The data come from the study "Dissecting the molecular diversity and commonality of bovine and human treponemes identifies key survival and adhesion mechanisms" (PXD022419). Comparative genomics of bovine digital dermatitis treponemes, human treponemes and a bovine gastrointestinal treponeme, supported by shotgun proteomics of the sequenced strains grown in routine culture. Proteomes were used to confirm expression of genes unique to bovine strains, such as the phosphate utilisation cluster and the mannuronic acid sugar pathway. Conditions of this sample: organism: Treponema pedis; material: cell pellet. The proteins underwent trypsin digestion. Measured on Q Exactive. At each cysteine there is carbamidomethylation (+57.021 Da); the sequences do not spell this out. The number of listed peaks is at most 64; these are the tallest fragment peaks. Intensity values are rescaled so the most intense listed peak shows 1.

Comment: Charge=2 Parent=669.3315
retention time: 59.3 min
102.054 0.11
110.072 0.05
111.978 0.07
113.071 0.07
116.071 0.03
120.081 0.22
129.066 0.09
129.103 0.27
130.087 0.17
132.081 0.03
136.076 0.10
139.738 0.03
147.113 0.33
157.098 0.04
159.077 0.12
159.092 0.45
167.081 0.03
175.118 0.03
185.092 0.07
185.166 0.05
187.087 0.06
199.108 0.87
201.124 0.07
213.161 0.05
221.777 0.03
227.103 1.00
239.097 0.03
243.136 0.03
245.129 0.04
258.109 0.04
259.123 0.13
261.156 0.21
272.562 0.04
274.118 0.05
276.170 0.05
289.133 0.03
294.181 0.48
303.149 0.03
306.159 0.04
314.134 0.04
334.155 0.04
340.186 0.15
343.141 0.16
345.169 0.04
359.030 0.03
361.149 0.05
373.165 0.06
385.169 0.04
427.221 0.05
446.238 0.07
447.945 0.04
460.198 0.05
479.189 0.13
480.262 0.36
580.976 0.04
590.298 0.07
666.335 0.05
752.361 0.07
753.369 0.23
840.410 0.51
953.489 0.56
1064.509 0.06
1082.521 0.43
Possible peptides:
* ASPELSSWWFK 99%
Mods: none
Molecular formula: C65H88N14O17
Share of listed intensity explained: 82%
Bonds covered: 9 of 10
Protein match: Uncharacterized protein (TPE_2547, S6A962)
Residues: 167-177
Observed mass: 1336.648 Da
Residues whose order the peaks leave open: A1-S2
Assigned peaks: imm E (102.05), imm F (120.08), y1-H2O (129.10), y1-NH3 (130.09), y1 (147.11), int SP-CO (157.10), b2 (159.08), imm W (159.09), int SP-H2O (167.08), int SP (185.09), int PE-CO (199.11), int LS (201.12), int PE (227.10), int EL (243.14), int SW (274.12), y2-H2O (276.17), y2 (294.18), int WF-CO (306.16), int SPE (314.13), int WF (334.16), int PEL (340.19), int SSW-H2O (343.14), int WW-CO (345.17), int SSW (361.15), int WW (373.17), b4 (385.17), int SPEL (427.22), int SWW (460.20), y3 (480.26), y9 2+ (590.30), y4 (666.34), y5 (753.37), y6 (840.41), y7 (953.49), y8-H2O (1064.51), y8 (1082.52)